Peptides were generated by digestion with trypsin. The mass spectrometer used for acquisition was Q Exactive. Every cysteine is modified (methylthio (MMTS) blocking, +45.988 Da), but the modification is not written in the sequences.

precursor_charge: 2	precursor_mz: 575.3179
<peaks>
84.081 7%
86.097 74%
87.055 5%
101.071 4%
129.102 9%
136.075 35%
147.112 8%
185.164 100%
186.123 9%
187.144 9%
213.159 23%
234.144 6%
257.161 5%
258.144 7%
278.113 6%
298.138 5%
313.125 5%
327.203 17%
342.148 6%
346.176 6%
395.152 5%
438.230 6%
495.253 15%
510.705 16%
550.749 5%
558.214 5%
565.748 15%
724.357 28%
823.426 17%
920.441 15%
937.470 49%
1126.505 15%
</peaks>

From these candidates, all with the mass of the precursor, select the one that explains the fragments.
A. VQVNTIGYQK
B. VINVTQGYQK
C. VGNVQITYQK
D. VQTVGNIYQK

Best fit: B
b and y ions matched in the spectrum: 5 for A, 8 for B, 2 for C and 2 for D.

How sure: near certain, 99%
Peak annotations: 147.11 y1 | 438.23 y3 | 495.25 y4 | 724.36 y6 | 823.43 y7 | 937.47 y8 | 213.16 b2 | 327.20 b3 | 129.10 y1-H2O | 257.16 y2-H2O | 258.14 y2-NH3 | 920.44 y8-NH3 | 185.16 a2 | 84.08 immonium K-NH3 | 86.10 immonium L/I | 87.06 immonium N | 101.07 immonium Q | 136.08 immonium Y